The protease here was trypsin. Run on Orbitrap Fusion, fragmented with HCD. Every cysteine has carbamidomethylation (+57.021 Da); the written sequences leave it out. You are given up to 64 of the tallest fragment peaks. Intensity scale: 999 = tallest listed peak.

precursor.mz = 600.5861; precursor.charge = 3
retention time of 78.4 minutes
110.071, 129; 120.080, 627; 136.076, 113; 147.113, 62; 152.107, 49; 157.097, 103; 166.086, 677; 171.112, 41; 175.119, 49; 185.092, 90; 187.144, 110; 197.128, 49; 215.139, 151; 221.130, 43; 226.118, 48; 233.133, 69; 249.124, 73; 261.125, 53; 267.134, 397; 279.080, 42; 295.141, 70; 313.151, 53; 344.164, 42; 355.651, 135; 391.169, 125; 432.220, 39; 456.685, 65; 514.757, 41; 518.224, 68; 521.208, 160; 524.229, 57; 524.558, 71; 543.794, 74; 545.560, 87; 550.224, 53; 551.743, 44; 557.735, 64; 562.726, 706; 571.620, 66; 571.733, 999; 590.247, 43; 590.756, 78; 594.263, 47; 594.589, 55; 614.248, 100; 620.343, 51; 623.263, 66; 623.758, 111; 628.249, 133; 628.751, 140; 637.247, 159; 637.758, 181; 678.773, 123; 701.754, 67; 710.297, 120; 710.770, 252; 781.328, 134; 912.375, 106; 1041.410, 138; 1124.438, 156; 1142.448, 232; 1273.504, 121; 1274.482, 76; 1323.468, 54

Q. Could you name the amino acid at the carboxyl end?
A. That is phenylalanine (F).

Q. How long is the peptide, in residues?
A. The peptide has 15 residues.

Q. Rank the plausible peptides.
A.
1. PSQMEHAMETMM[Oxidation]LTF, probability 95%
2. PSQMEHAMETM[Oxidation]MLTF, probability 5%
Too few site-determining ions to place the modification firmly.

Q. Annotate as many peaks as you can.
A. y1 at 166.086, y2 at 267.134, y11++ at 678.773, b2 at 185.092, b3 at 313.151, b6 at 710.297, b6++ at 355.651, b7 at 781.328, b7++ at 391.169, b8 at 912.375, b8++ at 456.685, b9 at 1041.410, b9++ at 521.208, b10 at 1142.448, b10++ at 571.733, b11 at 1273.504, b11++ at 637.247, b12++ at 710.770, y2-H2O at 249.124, b3-H2O at 295.141, b10-H2O at 1124.438, b10-H2O++ at 562.726, b11-H2O++ at 628.249, b11-NH3++ at 628.751, b12-H2O++ at 701.754, a2 at 157.097, p-H2O+++ at 594.589, internal LT-CO at 187.144, internal LT-H2O at 197.128, internal LT at 215.139, internal M[Oxidation]L-CO at 233.133, internal M[Oxidation]L at 261.125, internal MM[Oxidation] at 279.080, immonium H at 110.071, immonium F at 120.080